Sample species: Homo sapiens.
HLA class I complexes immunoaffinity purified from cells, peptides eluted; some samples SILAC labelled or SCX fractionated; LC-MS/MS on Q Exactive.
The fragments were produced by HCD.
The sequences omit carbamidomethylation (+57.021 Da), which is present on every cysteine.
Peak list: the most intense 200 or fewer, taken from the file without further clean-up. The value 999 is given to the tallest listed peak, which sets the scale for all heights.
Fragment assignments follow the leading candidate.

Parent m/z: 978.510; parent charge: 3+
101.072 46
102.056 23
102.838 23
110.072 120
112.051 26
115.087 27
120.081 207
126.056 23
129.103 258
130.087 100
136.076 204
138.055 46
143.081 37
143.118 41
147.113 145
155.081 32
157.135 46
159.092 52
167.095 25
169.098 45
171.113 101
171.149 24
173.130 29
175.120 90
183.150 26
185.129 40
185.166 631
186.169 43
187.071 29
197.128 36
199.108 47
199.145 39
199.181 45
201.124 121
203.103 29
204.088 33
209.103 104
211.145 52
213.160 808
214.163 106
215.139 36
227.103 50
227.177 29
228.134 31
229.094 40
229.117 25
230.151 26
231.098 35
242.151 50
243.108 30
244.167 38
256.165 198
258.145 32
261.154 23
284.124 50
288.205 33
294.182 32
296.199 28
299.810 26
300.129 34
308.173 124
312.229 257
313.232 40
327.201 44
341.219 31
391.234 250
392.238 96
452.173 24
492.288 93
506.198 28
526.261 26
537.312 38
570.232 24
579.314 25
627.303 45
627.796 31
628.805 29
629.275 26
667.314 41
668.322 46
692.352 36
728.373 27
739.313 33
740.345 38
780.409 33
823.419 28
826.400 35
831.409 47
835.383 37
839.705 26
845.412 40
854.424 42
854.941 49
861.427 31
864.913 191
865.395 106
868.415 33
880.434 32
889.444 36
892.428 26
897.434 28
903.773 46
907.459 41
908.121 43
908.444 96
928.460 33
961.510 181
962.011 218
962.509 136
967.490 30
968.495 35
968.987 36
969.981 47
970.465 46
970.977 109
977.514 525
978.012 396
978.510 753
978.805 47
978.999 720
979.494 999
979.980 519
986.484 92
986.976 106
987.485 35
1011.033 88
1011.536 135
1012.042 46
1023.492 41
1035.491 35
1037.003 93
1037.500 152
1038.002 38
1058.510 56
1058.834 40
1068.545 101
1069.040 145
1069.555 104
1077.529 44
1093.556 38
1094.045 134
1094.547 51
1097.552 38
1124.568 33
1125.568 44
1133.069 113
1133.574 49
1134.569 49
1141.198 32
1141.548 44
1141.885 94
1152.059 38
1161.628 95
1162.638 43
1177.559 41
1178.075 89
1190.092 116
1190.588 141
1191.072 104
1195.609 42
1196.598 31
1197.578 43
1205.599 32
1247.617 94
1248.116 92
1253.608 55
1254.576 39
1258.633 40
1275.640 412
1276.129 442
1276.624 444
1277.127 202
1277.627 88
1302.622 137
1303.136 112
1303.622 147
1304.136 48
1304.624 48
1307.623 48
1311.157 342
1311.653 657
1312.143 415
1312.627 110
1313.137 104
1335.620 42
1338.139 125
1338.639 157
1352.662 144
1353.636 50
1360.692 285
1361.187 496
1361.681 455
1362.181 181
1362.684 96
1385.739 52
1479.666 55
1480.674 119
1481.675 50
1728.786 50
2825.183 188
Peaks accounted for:
immonium Q 101.072
immonium E 102.056
immonium F 120.081
y1-H2O 129.103
y1-NH3 130.087
int. VA-CO 143.118
y1 147.113
int. PA 169.098
int. VA 171.113
int. VV-CO 171.149
a2 185.166
a2 iso1 186.169
int. AD 187.071
int. TP 199.108
int. VV 199.145
int. LI-CO 199.181
int. DL-CO 201.124
b2 213.160
b2 iso1 214.163
int. LI 227.177
int. VAG 228.134
int. NN 229.094
int. DL 229.117
int. IQ 242.151
int. AGN 243.108
int. PAD 284.124
y2 294.182
b3 312.229
b3 iso1 313.232
int. VVAG 327.201
y3 391.234
y3 iso1 392.238
y4 492.288
b6-NH3 537.312
y5 579.314
y25 3+ 907.459
y17 2+ 961.510
y17 2+ iso1 962.011
y17 2+ iso2 962.509
y18 2+ 1011.033
y18 2+ iso1 1011.536
y18 2+ iso2 1012.042
y19 2+ 1068.545
y19 2+ iso1 1069.040
y20-NH3 2+ 1124.568
y20 2+ 1133.069
y20 2+ iso1 1133.574
y21 2+ 1190.092
y21 2+ iso1 1190.588
y23 2+ 1275.640
y24-NH3 2+ 1302.622
y24 2+ 1311.157
b25-NH3 2+ 1311.653
y25 2+ 1360.692
y25 2+ iso1 1361.187
y25 2+ iso2 1361.681
y25 2+ iso3 1362.181
Top candidate: IVVAGNNEDVSFSRPADLDLIQSTPFK with an M+1 precursor
Reliability: 90%
Close rivals: none found
Mods: none; Share of listed intensity explained: 39%; Cleavages seen: 13 of 26; Taxon: Homo sapiens; Observed mass: 2932.508 Da (M+1 peak)